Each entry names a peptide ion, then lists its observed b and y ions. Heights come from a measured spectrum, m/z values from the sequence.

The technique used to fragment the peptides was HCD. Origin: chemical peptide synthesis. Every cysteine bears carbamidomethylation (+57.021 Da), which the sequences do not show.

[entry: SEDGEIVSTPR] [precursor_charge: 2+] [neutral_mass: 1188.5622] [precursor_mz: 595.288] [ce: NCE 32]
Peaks
175.1190,7 = y1+; 217.0819,52 = b2+; 272.1717,18 = y2+; 332.1089,18 = b3+
373.2194,13 = y3+; 389.1303,7 = b4+; 460.2514,63 = y4+; 518.1729,16 = b5+
559.3198,100 = y5+; 631.2570,4 = b6+; 672.4039,71 = y6+; 801.4465,14 = y7+
858.4680,35 = y8+; 973.4949,73 = y9+

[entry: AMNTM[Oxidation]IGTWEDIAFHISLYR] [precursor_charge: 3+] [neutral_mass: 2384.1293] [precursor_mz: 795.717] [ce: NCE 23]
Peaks
203.0849,14 = b2+; 317.1278,14 = b3+; 418.1755,10 = b4+; 538.2984,7 = y4+
565.2109,14 = b5+; 678.2949,17 = b6+; 682.3539,7 = y11++; 775.3936,21 = y12++
788.4413,3 = y6+; 825.9174,10 = y13++; 854.4281,100 = y14++; 910.9702,48 = y15++
935.5098,3 = y7+; 984.4879,28 = y16++; 1006.5469,7 = y8+; 1035.0117,21 = y17++
1092.0331,24 = y18++

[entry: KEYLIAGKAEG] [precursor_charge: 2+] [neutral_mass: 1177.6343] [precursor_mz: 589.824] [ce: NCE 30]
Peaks
205.0819,8 = y2+; 258.1448,30 = b2+; 276.1190,15 = y3+; 404.2140,9 = y4+
421.2082,23 = b3+; 461.2354,41 = y5+; 487.7871,29 = b9++; 532.2725,100 = y6+
534.2922,38 = b4+; 552.3084,56 = b10++; 645.3566,59 = y7+; 647.3763,50 = b5+
718.4134,29 = b6+; 758.4407,33 = y8+; 775.4349,17 = b7+; 903.5298,23 = b8+
921.5040,59 = y9+; 974.5670,15 = b9+; 1050.5466,30 = y10+